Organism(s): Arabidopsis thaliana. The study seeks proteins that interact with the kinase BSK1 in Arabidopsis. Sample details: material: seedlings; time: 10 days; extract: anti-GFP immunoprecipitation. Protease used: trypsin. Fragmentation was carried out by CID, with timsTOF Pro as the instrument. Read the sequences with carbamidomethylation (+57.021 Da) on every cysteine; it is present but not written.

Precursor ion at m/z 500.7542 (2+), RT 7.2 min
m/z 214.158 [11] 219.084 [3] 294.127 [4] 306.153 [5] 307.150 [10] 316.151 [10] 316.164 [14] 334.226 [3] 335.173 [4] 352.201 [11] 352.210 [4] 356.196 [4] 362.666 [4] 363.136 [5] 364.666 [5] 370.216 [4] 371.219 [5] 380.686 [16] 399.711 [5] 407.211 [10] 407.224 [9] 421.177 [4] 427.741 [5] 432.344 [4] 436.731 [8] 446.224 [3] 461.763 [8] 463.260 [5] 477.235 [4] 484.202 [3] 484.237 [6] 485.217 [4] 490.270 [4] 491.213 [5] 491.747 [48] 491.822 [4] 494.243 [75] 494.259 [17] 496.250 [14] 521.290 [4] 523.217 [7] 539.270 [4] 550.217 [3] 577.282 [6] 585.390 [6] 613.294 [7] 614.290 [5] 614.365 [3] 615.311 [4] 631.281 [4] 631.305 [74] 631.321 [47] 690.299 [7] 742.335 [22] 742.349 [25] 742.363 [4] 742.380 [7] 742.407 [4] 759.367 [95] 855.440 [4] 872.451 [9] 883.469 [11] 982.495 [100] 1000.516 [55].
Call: QIQHSMTR (confidence 99%)
Modified residues: none; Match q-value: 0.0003
Labelled peaks: 214.16 [a2], 219.08 [SM internal], 307.15 [y5-H2O++], 316.15 [y5++], 352.20 [b3-H2O], 370.22 [b3], 407.21 [y3], 436.73 [y7++], 484.20 [QHSM internal], 491.75 [precursor-H2O++], 494.24 [y4], 577.28 [b5-NH3], 613.29 [y5-H2O], 614.29 [y5-NH3], 631.31 [y5], 742.34 [y6-NH3], 759.37 [y6], 855.44 [y7-NH3], 872.45 [y7], 1000.52 [precursor]